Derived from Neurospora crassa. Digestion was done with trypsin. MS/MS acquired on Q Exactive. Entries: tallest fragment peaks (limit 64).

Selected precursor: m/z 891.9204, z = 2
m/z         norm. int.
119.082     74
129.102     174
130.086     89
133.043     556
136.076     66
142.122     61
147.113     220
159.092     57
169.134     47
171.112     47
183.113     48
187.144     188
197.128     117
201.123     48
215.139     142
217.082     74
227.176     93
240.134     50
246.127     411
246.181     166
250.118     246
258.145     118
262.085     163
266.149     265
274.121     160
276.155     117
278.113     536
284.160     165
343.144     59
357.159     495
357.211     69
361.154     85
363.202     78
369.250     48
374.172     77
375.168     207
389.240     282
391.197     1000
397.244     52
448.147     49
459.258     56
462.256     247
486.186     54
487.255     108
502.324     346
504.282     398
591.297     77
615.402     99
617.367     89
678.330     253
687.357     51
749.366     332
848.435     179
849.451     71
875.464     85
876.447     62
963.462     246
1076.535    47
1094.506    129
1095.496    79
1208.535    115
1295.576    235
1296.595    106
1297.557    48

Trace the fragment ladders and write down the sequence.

The neutral mass is 1781.826 Da for the 2+ precursor at m/z 891.9204.

Take water plus a proton (19.018) as the start and read the y series from the C-terminus:
y1 147.113: +128.095 = K
y2 246.181: +99.068 = V
y4 462.256: +216.075 = a gap that may be D + T, or E + S (this step gives no order)
y5 591.297: +129.041 = E
y6 678.330: +87.033 = S
y7 749.366: +71.036 = A
y8 848.435: +99.069 = V
y9 963.462: +115.027 = D
y10 1094.506: +131.044 = M
y11 1208.535: +114.029 = N
y12 1295.576: +87.041 = S
Step from the final y ion to the whole peptide (MH+): 487.26 = an open gap

The b-ion series, read from the N-terminus, with a start of 1.007 (one proton):
b2 215.139: +214.132 = a gap that may be L/I + T (this step gives no order)
b3 375.168: +160.029 = C(+57.02)

Joining the ladders at b 375.168 and y 1295.576: 113.10 = L/I

Sequence with mass gaps: {214.132}C[+57.0215]LSNMDVASE{216.075}VK. Each L may be isoleucine.

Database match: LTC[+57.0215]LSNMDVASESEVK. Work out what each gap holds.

Gap 214.132 -> LT (214.132)
Gap 216.075 -> SE (216.075)
Peptide mass: 1781.818 Da (calculated).

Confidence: confident, 99%
Annotated peaks: 129.102 is y1-H2O, 130.086 is y1-NH3, 133.043 is C(cam) immonium, 147.113 is y1, 187.144 is a2, 197.128 is b2-H2O, 215.139 is b2, 240.134 is int VAS-H2O, 246.181 is y2, 258.145 is int VAS, 343.144 is int C[+57.0215]LS-H2O, 357.159 is b3-H2O, 357.211 is y3-H2O, 361.154 is int C[+57.0215]LS, 375.168 is b3, 448.147 is int SNMD, 462.256 is y4, 591.297 is y5, 678.330 is y6, 749.366 is y7, 848.435 is y8, 963.462 is y9, 1094.506 is y10, 1208.535 is y11, 1295.576 is y12